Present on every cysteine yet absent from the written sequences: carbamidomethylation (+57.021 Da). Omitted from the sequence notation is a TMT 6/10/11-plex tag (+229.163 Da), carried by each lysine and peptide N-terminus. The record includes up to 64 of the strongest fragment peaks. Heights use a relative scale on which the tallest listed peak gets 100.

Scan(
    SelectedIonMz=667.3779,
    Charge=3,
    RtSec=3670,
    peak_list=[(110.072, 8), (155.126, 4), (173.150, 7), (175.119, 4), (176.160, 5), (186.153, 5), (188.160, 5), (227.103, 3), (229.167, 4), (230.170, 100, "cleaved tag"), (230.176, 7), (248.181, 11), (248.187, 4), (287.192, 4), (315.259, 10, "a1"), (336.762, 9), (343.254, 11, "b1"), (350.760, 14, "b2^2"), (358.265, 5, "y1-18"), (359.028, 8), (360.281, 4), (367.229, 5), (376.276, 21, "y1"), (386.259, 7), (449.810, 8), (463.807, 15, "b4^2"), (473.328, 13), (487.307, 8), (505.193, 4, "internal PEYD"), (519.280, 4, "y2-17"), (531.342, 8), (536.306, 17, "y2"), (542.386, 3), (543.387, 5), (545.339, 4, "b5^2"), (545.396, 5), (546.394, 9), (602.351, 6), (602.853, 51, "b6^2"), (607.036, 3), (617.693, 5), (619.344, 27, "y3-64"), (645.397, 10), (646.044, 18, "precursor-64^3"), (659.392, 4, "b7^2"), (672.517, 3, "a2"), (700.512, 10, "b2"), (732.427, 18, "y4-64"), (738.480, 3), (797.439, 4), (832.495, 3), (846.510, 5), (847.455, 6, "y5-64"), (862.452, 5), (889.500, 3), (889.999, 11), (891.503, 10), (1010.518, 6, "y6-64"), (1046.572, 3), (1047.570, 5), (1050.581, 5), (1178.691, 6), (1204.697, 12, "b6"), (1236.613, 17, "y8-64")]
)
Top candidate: LKPEYDIM(+15.99)CK (prob. 0.99)
Error: +1.4 ppm
Share of listed intensity explained: 60%
Bonds covered: 8 of 9
Organism: Homo sapiens

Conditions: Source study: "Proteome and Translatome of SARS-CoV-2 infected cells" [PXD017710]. Sample from Homo sapiens. Sample conditions: run type: fraction series; material: cells; fraction: 6. Proteins were subjected to digestion with trypsin. Spectra were acquired by HCD fragmentation; the instrument was Q Exactive HF.